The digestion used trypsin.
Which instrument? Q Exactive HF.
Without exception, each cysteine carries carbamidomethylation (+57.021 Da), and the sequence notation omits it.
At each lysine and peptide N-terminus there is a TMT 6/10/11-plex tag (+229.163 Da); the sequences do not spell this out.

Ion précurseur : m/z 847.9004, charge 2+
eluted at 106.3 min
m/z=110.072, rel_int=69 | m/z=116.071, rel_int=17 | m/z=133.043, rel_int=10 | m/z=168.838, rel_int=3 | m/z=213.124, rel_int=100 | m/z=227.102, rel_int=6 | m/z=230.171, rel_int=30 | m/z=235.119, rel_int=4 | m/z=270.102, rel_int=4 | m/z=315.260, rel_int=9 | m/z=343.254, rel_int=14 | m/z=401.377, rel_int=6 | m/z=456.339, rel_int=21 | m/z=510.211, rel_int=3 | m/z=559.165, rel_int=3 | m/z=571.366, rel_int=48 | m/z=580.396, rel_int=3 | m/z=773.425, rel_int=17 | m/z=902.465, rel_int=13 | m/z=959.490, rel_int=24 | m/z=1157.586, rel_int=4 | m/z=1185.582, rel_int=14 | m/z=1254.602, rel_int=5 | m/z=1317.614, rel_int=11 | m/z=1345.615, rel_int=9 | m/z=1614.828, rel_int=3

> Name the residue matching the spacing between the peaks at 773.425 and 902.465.
Difference 129.040, in line with glutamate (E) (residue mass 129.043).

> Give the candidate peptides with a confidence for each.
IIDSDEGPECHPP
Est. probability: 0.99

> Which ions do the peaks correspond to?
- 116.071: y1
- 213.124: y2
- 510.211: y4
- 343.254: b1
- 456.339: b2
- 571.366: b3
- 773.425: b5
- 902.465: b6
- 959.490: b7
- 1185.582: b9
- 1345.615: b10
- 315.260: a1
- 1157.586: a9
- 1317.614: a10
- 227.102: internal PE
- 235.119: internal HP
- 110.072: Imm-H
- 133.043: Imm-C(cam)
- 230.171: whole tag

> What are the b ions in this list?
b1, b2, b3, b5, b6, b7, b9 and b10.

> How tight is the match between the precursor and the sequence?
Taking 847.8983 as the calculated m/z, the error equals +2.5 ppm.